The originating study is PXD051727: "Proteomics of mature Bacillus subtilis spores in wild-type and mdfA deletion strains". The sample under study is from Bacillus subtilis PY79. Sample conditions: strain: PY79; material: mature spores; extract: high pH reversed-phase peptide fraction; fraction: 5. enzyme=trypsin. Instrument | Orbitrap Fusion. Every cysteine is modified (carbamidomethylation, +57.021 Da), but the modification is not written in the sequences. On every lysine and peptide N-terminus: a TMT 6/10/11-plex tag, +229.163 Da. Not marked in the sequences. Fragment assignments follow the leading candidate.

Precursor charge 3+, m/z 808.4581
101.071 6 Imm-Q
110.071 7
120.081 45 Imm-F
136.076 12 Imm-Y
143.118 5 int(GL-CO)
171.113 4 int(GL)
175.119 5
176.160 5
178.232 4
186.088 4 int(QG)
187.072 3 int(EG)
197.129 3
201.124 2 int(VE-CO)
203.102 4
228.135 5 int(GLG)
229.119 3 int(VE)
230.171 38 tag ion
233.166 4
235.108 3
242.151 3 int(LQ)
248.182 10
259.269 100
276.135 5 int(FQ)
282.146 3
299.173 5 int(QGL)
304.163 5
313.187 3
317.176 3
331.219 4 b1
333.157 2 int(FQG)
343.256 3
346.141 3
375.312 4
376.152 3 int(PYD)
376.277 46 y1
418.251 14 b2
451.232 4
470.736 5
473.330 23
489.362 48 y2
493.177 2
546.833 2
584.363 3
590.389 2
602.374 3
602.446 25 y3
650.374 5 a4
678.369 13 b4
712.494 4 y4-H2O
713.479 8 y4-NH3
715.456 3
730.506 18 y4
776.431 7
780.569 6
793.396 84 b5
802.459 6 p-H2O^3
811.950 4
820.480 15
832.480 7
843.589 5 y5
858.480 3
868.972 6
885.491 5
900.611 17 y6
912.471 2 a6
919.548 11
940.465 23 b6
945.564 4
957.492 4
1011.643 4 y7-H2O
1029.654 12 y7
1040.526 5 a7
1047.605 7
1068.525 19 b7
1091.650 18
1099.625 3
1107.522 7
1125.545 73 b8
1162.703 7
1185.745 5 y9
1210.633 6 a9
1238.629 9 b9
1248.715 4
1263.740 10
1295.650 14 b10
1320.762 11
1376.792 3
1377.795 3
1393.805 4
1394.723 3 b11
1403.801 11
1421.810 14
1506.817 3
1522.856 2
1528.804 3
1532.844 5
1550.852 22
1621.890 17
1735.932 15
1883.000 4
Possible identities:
#1 TSPYDFQGLGVEGLQILK 99%
Modifications: only the fixed ones | Elemental formula: C106[13C]8H181N23[15N]2O32 | Theoretical neutral mass: 2422.3514 Da | Mass error: +0.5 ppm | Share of listed intensity explained: 57% | Bond coverage: 16 of 17 | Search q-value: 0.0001 | Neutral mass: 2422.352 Da